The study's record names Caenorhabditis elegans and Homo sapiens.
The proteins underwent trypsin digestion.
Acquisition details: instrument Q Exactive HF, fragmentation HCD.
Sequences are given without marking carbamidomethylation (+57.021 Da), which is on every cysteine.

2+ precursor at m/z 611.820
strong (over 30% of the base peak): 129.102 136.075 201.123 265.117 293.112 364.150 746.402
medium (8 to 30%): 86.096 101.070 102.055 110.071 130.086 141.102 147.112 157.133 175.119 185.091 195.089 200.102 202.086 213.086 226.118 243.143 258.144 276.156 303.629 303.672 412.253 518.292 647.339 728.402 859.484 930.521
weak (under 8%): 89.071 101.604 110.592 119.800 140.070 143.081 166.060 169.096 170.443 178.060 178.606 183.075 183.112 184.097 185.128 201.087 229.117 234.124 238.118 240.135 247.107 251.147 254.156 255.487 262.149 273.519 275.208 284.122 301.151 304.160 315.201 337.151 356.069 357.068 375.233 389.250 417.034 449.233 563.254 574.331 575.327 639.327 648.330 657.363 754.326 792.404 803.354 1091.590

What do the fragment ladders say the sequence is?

From precursor m/z 611.820 and charge 2+, the neutral mass comes to 1221.625 Da.

Reading the y ions from the C-terminus, with water plus a proton (19.018) as the start:
y1 147.112: +128.094 = K
y2 275.208: +128.096 = K
y3 389.250: +114.042 = N
y4 518.292: +129.042 = E
y5 647.339: +129.047 = E
y6 746.402: +99.063 = V
y7 859.484: +113.082 = L/I
y8 930.521: +71.037 = A
From: last y ion; to: whole peptide (MH+); difference: 292.11 = a gap that may be E + Y (this step gives no order)

b series (read from the N-terminus; start 1.007, a proton):
b2 293.112: +292.105 = a gap that may be E + Y (this step gives no order)
b3 364.150: +71.038 = A

Combined: <292.105>ALVEENKK. These steps give only the mass of each gap. Any L could be I.

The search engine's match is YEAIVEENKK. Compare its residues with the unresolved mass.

292.105 = YE (calculated 292.106)
The peptide's calculated mass is 1221.624 Da.

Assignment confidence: firm, 99%
Peak annotations: 147.112 is y1, 275.208 is y2, 389.250 is y3, 518.292 is y4, 647.339 is y5, 746.402 is y6, 859.484 is y7, 930.521 is y8, 293.112 is b2, 364.150 is b3, 129.102 is y1-H2O, 130.086 is y1-NH3, 265.117 is a2, 157.133 is internal-AI-CO, 183.075 is internal-EA-H2O, 185.128 is internal-AI, 201.087 is internal-EA, 201.123 is internal-VE-CO, 229.117 is internal-VE, 243.143 is internal-NK, 86.096 is immonium L/I, 102.055 is immonium E, 136.075 is immonium Y